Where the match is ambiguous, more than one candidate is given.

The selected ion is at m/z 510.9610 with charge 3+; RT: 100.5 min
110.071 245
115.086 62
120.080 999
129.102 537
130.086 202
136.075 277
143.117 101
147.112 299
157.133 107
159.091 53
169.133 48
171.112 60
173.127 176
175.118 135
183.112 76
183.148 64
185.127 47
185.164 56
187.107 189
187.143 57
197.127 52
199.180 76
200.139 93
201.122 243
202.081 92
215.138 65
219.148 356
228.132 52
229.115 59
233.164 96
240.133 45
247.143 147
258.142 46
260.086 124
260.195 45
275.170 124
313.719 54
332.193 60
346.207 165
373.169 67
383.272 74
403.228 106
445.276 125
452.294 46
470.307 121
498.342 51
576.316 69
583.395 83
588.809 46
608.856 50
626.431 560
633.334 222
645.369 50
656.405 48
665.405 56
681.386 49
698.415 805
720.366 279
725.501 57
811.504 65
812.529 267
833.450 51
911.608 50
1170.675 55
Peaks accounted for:
- y1 +K, 147.11
- y3 +GA, 275.17
- y4 +A, 346.21
- y5 +V, 445.28
- y6 +M, 576.32
- y7 +G, 633.33
- y8 +S, 720.37
- y9 +L, 833.45
- b3 +RLI, 383.27
- b4 +S, 470.31
- b5 +L, 583.40
- b6 +D, 698.42
- b7 +L, 811.50
- y1-H2O, 129.10
- y1-NH3, 130.09
- y2-H2O, 200.14
- y2-NH3, 201.12
- y3-NH3, 258.14
- b4-H2O, 452.29
- b6-NH3, 681.39
- internal-VAG, 228.13
- internal-DLSG, 373.17
Candidate peptides:
1. RLISLDLSGMVAGAK 0.99
Calculated monoisotopic mass: 1529.8599 Da
Precursor error: +0.8 ppm
Share of listed intensity explained: 41%
Backbone bonds with an ion: 11 of 14
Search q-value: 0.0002
Measured neutral mass: 1529.861 Da
Order not fixed by the main ion series: R1-I3, G13-A14

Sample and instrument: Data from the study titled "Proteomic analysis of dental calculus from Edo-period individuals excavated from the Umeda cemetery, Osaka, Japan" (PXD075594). Recorded for this sample: organism: Homo sapiens; material: dental calculus (archaeological). Digested with trypsin. Instrument and fragmentation method: Q Exactive Plus, HCD.